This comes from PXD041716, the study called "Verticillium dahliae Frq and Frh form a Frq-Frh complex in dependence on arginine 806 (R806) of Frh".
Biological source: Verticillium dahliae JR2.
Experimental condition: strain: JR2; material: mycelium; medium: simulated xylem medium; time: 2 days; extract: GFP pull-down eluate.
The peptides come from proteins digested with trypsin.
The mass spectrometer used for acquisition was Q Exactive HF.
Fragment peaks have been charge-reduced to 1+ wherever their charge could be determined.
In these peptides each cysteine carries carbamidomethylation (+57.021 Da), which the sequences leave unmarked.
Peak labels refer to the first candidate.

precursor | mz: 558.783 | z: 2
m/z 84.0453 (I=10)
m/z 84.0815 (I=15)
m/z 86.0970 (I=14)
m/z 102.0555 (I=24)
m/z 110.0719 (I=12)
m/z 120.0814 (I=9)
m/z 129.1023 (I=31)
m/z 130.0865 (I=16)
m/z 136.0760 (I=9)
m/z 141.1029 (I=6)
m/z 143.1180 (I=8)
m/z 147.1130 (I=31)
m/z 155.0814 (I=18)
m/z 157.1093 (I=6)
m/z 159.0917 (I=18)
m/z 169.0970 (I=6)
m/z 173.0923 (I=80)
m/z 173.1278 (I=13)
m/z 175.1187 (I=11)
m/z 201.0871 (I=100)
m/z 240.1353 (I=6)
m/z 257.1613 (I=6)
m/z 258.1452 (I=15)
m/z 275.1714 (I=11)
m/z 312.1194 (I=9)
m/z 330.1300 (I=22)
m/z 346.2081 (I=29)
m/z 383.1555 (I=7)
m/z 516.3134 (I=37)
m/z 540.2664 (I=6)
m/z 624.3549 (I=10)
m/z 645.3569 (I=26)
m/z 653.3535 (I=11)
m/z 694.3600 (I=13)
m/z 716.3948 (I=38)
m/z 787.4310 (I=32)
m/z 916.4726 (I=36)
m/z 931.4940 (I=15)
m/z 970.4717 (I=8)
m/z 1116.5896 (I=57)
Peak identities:
mz,ion
147.1130,y(1)
275.1714,y(2)
346.2081,y(3)
516.3134,y(5)
645.3569,y(6)
716.3948,y(7)
787.4310,y(8)
916.4726,y(9)
201.0871,b(2)
330.1300,b(3)
129.1023,y(1)-H2O
130.0865,y(1)-NH3
257.1613,y(2)-H2O
258.1452,y(2)-NH3
312.1194,b(3)-H2O
383.1555,b(4)-H2O
173.0923,a(2)
84.0453,imm. E-H2O
84.0815,imm. K-NH3
86.0970,imm. L/I
102.0555,imm. E
Top candidate: AEEAAEGIAQK [good]
Calculated monoisotopic mass: 1115.5459 Da
Bonds covered: 8 of 10
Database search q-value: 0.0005
Precursor neutral mass: 1115.551 Da
Residues whose order the peaks leave open: A1-E2, G7-I8